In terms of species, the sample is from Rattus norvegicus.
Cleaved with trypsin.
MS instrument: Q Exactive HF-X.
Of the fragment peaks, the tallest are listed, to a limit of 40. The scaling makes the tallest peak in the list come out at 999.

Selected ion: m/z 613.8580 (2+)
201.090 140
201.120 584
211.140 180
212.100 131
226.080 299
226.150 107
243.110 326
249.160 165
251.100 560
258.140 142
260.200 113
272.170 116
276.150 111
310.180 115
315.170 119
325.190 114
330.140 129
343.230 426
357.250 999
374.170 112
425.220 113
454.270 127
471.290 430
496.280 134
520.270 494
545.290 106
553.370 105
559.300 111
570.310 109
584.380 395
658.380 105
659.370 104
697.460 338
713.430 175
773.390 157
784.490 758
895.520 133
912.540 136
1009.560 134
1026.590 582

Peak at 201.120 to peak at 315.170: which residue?
Observed 114.050, residue mass 114.043, matched to asparagine (N).

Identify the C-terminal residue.
K, that is, lysine.

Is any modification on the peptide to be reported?
No, nothing to report.

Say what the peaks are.
260.200  y2+ +LK
357.250  y3+ +P
471.290  y4+ +N
584.380  y5+ +L
697.460  y6+ +L
784.490  y7+ +S
912.540  y8+ +Q
1026.590  y9+ +N
201.120  b2+ +TV
315.170  b3+ +N
454.270  y4-NH3+
895.520  y8-NH3+
1009.560  y9-NH3+
425.220  b4-H2O+
243.110  internal NQ
330.140  internal NQS

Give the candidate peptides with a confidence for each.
{"TVNQSLLNPLK": "99%"}

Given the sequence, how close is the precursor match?
The calculated m/z is 613.8588, so the error is -1.3 ppm.

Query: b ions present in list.
b2 and b3.

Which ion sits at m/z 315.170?
It is b3+ at m/z 315.170: the first 3 residues (TVN), charge 1+.